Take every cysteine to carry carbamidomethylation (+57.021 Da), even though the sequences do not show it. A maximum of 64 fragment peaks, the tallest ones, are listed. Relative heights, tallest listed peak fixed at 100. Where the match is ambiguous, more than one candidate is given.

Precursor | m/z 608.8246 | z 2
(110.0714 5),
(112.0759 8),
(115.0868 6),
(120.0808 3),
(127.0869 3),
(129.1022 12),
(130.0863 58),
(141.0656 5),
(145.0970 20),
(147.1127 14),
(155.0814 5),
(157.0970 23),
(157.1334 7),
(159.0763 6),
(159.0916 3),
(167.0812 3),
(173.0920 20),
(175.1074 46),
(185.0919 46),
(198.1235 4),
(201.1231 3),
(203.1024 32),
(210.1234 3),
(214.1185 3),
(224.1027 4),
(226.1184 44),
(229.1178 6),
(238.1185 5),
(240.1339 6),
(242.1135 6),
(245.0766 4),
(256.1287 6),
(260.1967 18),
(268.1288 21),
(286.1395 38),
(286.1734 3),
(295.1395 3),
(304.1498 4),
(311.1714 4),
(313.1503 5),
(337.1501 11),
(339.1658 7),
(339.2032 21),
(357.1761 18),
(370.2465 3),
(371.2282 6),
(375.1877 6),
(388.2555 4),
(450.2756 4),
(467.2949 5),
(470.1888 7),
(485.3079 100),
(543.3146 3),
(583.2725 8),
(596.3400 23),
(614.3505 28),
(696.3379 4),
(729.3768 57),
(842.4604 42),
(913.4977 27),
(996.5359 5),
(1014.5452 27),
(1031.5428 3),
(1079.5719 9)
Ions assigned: 147.1127 = y1; 260.1967 = y2; 388.2555 = y3; 485.3079 = y4; 614.3505 = y5; 729.3768 = y6; 842.4604 = y7; 913.4977 = y8; 1014.5452 = y9; 203.1024 = b2; 304.1498 = b3; 375.1877 = b4; 129.1022 = y1-18; 130.0863 = y1-17; 370.2465 = y3-18; 371.2282 = y3-17; 467.2949 = y4-18; 596.3400 = y5-18; 996.5359 = y9-18; 185.0919 = b2-18; 286.1395 = b3-18; 357.1761 = b4-18; 175.1074 = a2; 145.0970 = TA-28 internal; 155.0814 = TA-18 internal; 173.0920 = TA internal; 198.1235 = PQ-28 internal; 201.1231 = ID-28 internal; 226.1184 = PQ internal; 229.1178 = ID internal; 245.0766 = DE internal; 286.1734 = TAI internal; 339.2032 = PQL internal; 470.1888 = DEPQ internal
Proposed peptide: TTTAIDEPQLK
Probability correct: 99%
Mods: none
Chemical formula: C52H89N13O20
Calculated mass: 1215.6347 Da
Bond coverage: 9 of 10
Residues whose order the peaks leave open: none

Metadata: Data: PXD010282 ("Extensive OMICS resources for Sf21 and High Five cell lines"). Organisms in this study: Spodoptera frugiperda and Trichoplusia ni. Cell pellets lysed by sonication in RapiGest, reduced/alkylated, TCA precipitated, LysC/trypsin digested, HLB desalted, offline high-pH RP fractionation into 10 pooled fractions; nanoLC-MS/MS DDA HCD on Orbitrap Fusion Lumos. Sample details: strain: Sf21; material: cells; extract: tryptic peptides, high pH reversed-phase prefractionated; method: MaxQuant Andromeda peak list, HCD FTMS. Protease used: trypsin. Fragment m/z values are singly charged equivalents where a charge could be assigned, and as recorded otherwise.